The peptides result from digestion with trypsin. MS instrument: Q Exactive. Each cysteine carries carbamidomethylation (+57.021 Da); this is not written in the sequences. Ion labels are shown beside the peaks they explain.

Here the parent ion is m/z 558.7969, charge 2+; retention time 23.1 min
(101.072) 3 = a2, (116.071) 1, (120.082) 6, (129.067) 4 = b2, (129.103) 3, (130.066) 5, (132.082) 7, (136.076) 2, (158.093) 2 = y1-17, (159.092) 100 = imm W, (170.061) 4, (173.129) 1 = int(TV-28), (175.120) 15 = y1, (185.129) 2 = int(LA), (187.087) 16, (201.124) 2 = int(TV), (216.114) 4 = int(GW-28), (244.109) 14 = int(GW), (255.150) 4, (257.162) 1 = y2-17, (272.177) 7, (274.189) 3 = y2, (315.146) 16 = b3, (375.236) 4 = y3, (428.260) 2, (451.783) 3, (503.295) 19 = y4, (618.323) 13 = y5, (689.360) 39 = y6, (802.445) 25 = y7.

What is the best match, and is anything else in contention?
AGWLADQTVR (very strong)

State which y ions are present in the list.
y1, y2, y3, y4, y5, y6 and y7.